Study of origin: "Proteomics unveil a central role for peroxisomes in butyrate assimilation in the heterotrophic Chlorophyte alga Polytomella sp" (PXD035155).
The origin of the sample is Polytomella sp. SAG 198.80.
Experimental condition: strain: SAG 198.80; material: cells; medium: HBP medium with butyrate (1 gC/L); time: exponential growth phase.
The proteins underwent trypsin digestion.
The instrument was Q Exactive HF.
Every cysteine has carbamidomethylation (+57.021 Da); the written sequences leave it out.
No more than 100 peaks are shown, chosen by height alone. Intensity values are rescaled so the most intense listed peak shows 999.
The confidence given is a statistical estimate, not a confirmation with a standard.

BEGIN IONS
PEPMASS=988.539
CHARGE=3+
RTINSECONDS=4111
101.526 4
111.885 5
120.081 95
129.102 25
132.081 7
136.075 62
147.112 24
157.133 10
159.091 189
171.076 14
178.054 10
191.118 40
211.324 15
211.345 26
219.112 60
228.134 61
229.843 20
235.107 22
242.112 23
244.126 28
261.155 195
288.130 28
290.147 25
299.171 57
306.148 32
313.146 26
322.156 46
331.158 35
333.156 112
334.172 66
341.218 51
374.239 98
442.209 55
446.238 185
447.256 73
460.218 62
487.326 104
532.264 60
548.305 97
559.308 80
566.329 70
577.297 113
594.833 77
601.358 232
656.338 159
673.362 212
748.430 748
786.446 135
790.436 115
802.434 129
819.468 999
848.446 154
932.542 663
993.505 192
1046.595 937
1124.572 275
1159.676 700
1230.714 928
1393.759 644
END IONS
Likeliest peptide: FASTAVTLGYILFWYALNIAFNLLNK, probability 0.99
Mods: none
Calculated monoisotopic mass: 2962.5997 Da
From protein: Plastid triose phosphate/phosphate translocator (A6XGR6)
Residues: 83-108
Observed mass: 2962.595 Da
Ions assigned:
  819.468 y7+
  1046.595 y9+
  1230.714 y11+
  748.430 y6+
  1159.676 y10+
  932.542 y8+
  1393.759 y12+
  601.358 y5+
  261.155 y2+
  993.505 b10-H2O+
  159.091 imm W
  446.238 internal NIAF
  848.446 b9+
  802.434 y7-NH3+
  790.436 y13++
  577.297 b6+
  333.156 internal AFN
  487.326 y4+
  374.239 y3+
  120.081 imm F
  447.256 internal LGYI
  136.075 imm Y
  460.218 b5-H2O+
  228.134 internal LN
  219.112 b2+
  299.171 internal ALN
  341.218 internal LNI
  191.118 a2+
  331.158 internal ASTA
  306.148 b3+
  288.130 b3-H2O+
  244.126 y2-NH3+
  129.102 y1-H2O+
  147.112 y1+
  235.107 internal YA